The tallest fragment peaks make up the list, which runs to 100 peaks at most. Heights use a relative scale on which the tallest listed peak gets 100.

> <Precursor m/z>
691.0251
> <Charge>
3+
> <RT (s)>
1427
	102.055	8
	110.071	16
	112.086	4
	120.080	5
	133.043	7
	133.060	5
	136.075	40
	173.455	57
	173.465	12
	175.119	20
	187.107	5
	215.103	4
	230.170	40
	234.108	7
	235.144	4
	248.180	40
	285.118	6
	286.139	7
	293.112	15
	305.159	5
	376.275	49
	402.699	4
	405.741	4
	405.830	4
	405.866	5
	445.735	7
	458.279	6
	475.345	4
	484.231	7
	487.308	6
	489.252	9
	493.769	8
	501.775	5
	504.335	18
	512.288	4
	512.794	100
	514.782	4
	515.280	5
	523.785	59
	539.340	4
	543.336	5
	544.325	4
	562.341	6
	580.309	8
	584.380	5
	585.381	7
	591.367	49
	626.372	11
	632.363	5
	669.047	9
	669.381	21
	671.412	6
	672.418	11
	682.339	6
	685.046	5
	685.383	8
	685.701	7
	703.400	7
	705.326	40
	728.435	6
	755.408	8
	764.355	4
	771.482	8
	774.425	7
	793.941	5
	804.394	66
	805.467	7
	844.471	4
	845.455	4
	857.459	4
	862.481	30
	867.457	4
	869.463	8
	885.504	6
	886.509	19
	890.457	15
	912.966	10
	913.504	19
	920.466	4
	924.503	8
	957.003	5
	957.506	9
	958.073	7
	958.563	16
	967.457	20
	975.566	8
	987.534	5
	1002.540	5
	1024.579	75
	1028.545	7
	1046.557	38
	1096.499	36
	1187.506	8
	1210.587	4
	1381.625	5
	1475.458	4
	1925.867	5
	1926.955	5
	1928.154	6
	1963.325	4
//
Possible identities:
#1 (+229.16)-SGDSEVYQ(+0.98)LGDVSQK(+229.16)	0.99
Modified residues: a TMT 6/10/11-plex tag on the N-terminus, deamidation on Q8 and a TMT 6/10/11-plex tag on K15 | Molecular formula: C83[13C]8H145N19[15N]2O33 | Monoisotopic mass: 2070.0523 Da | Error: +0.6 ppm | Matched intensity: 34% | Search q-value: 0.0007 | Taxon: Homo sapiens | Order not shown by the fragments: S1-D3, S4-E5
Ions assigned:
| m/z | ion |
|---|---|
| 102.055 | immonium E |
| 136.075 | immonium Y |
| 230.170 | whole tag |
| 286.139 | int LGD |
| 376.275 | y1 |
| 487.308 | y2-NH3 |
| 489.252 | b3 |
| 504.335 | y2 |
| 591.367 | y3 |
| 672.418 | y4-H2O |
| 705.326 | b5 |
| 804.394 | b6 |
| 805.467 | y5 |
| 844.471 | y6-H2O |
| 845.455 | y6-NH3 |
| 862.481 | y6 |
| 967.457 | b7 |
| 975.566 | y7 |
| 1096.499 | b8 |
| 1381.625 | b11 |

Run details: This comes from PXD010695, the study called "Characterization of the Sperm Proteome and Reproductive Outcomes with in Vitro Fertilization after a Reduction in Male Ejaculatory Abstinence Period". The biological source of the sample is Homo sapiens. Experimental condition: material: sperm from semen; clinical group: normal. Proteins were proteolysed with trypsin. Which instrument and fragmentation? Orbitrap Fusion and HCD.